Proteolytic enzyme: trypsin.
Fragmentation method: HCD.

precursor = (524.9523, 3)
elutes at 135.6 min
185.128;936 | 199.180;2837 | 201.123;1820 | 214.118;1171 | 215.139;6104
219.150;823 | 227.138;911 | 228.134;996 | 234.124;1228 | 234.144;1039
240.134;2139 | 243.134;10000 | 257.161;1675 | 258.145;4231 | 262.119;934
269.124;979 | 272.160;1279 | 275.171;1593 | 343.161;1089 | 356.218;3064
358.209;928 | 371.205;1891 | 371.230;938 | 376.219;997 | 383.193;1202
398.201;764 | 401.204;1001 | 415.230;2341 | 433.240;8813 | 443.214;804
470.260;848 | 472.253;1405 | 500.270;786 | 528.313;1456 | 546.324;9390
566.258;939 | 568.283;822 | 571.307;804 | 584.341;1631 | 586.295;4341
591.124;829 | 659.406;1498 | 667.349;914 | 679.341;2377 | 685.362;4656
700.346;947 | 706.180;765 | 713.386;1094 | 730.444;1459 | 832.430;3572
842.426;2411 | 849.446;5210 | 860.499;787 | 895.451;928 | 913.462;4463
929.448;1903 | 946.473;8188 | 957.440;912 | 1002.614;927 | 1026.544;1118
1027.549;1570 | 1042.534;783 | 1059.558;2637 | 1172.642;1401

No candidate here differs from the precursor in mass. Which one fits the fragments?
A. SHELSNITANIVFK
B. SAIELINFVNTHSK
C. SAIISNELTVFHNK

B, SAIELINFVNTHSK.

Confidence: 99%
Fragment matches:
y2+ 234.14
b3+ 272.16
int. IEL 356.22
y3+ 371.21
b4-H2O+ 383.19
b4+ 401.20
int. ELIN 470.26
y4+ 472.25
y5-H2O+ 568.28
y5+ 586.30
y6-H2O+ 667.35
y6+ 685.36
y7+ 832.43
y8-NH3+ 929.45
y8+ 946.47
y9-NH3+ 1042.53
y9+ 1059.56
y10+ 1172.64
Probable second peptide in the scan: GGVEKIEEALLGTQK/3 at m/z 524.63, with b3+ 214.12, y2+ 275.17, b4+ 343.16, y3+ 376.22, y4+ 433.24, y5+ 546.32, b6+ 584.34, y6+ 659.41, b7+ 713.39, y7+ 730.44, b8+ 842.43, b9+ 913.46, b10+ 1026.54